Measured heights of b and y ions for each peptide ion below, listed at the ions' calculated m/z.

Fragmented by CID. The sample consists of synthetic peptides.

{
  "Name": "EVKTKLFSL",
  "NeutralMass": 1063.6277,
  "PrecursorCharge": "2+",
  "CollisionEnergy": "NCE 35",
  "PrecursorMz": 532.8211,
  "mz": [418.766, 458.261, 468.300, 708.429],
  "abundance": [33, 17, 100, 33],
  "ion": ["y7(2+)", "b4", "y8(2+)", "y6"]
}

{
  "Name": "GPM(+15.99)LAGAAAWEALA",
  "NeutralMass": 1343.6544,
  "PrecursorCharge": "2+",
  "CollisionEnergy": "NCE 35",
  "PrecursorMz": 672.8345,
  "mz": [415.201, 543.260, 614.297, 660.335, 685.334, 731.372, 802.409, 930.468, 1071.493, 1142.530],
  "abundance": [14, 64, 100, 50, 64, 57, 57, 21, 57, 14],
  "ion": ["b4", "b6", "b7", "y6", "b8", "y7", "y8", "y10", "b11", "b12"]
}

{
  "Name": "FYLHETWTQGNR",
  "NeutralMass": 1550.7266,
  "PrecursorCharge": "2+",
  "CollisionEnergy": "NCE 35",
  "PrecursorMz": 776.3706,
  "mz": [289.162, 311.139, 346.183, 396.190, 424.223, 474.242, 561.282, 564.763, 575.290, 603.783, 621.305, 689.315, 690.325, 702.836, 761.369, 791.372, 862.417, 977.452, 991.459, 1078.499, 1128.518, 1206.558, 1241.602, 1263.579, 1377.622],
  "abundance": [1, 12, 8, 2, 3, 12, 21, 88, 31, 8, 52, 3, 42, 11, 39, 13, 94, 14, 100, 6, 50, 8, 11, 2, 4],
  "ion": ["y2", "b2", "y3", "b6(2+)", "b3", "y4", "b4", "y9(2+)", "y5", "b9(2+)", "y10(2+)", "b11(2+)", "b5", "y11(2+)", "y6", "b6", "y7", "b7", "y8", "b8", "y9", "b9", "y10", "b10", "b11"]
}

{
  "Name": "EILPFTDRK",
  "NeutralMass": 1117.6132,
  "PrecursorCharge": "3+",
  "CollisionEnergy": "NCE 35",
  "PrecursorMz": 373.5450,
  "mz": [333.682, 382.208, 438.751],
  "abundance": [4, 100, 20],
  "ion": ["y5(2+)", "y6(2+)", "y7(2+)"]
}

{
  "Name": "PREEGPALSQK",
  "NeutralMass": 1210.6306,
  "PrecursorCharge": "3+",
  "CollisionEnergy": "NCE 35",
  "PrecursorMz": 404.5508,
  "mz": [147.113, 238.147, 254.161, 256.627, 275.171, 285.138, 322.192, 333.664, 350.703, 362.203, 369.182, 383.204, 415.224, 425.725, 469.241, 475.287, 512.246, 533.270, 546.325, 557.796, 569.268, 643.377, 700.399, 737.358, 850.442],
  "abundance": [4, 8, 8, 5, 3, 22, 72, 52, 15, 75, 54, 11, 1, 22, 3, 100, 18, 8, 64, 5, 73, 12, 4, 28, 1],
  "ion": ["y1", "y4(2+)", "b2", "b4(2+)", "y2", "b5(2+)", "y6(2+)", "b6(2+)", "y7(2+)", "y3", "b7(2+)", "b3", "y8(2+)", "b8(2+)", "b9(2+)", "y4", "b4", "b10(2+)", "y5", "y10(2+)", "b5", "y6", "y7", "b7", "b8"]
}

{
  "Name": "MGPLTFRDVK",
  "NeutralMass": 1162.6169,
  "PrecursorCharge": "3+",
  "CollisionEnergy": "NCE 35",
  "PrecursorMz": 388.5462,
  "mz": [147.113, 189.069, 246.181, 439.758, 459.729, 488.285, 500.254, 516.795, 517.309],
  "abundance": [2, 8, 47, 1, 55, 38, 1, 100, 62],
  "ion": ["y1", "b2", "y2", "y7(2+)", "b8(2+)", "y8(2+)", "b5", "y9(2+)", "y4"]
}

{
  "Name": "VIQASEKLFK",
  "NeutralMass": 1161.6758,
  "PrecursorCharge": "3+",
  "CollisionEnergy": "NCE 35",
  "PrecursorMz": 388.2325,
  "mz": [213.160, 341.218, 376.221, 412.255, 475.769, 532.311],
  "abundance": [17, 2, 2, 9, 100, 42],
  "ion": ["b2", "b3", "y6(2+)", "b4", "y8(2+)", "y9(2+)"]
}

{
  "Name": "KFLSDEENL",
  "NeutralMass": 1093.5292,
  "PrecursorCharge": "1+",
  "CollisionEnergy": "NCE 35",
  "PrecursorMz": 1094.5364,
  "mz": [389.255, 476.287, 504.230, 591.314, 706.289, 720.356, 819.373, 849.399, 963.442, 966.441],
  "abundance": [3, 5, 1, 28, 7, 74, 9, 100, 91, 12],
  "ion": ["b3", "b4", "y4", "b5", "y6", "b6", "y7", "b7", "b8", "y8"]
}

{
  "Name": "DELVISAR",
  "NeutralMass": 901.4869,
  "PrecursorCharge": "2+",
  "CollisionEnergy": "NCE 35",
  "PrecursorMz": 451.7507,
  "mz": [175.119, 245.077, 246.156, 329.716, 333.188, 358.161, 394.237, 446.272, 457.229, 545.341, 570.313, 657.345, 658.425],
  "abundance": [4, 52, 11, 13, 34, 95, 2, 100, 21, 70, 22, 6, 52],
  "ion": ["y1", "b2", "y2", "y6(2+)", "y3", "b3", "y7(2+)", "y4", "b4", "y5", "b5", "b6", "y6"]
}